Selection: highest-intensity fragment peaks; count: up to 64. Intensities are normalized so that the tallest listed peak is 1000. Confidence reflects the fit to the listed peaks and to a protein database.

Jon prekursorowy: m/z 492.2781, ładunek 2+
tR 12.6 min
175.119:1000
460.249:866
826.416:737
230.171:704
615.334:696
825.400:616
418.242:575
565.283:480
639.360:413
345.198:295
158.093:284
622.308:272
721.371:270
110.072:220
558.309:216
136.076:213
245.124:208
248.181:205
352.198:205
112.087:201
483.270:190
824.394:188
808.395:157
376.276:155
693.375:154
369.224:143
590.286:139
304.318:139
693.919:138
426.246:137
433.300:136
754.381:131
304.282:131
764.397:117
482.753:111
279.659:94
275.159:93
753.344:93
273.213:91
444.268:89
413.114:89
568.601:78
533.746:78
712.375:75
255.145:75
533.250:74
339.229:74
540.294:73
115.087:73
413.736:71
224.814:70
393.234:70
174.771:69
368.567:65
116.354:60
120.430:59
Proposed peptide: [+229.1629]-DVNGPPR - 0.99
Elemental formula: C39[13C]4H71N12[15N]O13
Explained intensity: 39%
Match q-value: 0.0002
Source protein: Na(+)/H(+) exchange regulatory cofactor NHE-RF2 (Nherf2, Q920G2)
Species: Rattus norvegicus
Neutral mass: 982.542 Da
Residues the ladder does not order: none
Fragment annotation: 175.12 y1, 230.17 whole tag, 615.33 b4, 639.36 y6, 345.20 b1, 158.09 y1-NH3, 558.31 b3, 352.20 y3-NH3, 112.09 R-NH3 immonium, 483.27 parent-H2O 2+, 369.22 y3, 426.25 y4, 444.27 b2, 712.38 b5, 255.15 y2-NH3, 540.29 y5

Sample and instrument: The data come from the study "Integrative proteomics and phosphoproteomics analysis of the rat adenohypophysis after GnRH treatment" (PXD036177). Taxonomy: Rattus norvegicus. Sample details: material: adenohypophysis; multiplexed conditions: negative control and GnRH (gonadorelin) treated. Digestion protease: trypsin. Fragmentation was carried out by HCD, with Q Exactive HF as the instrument.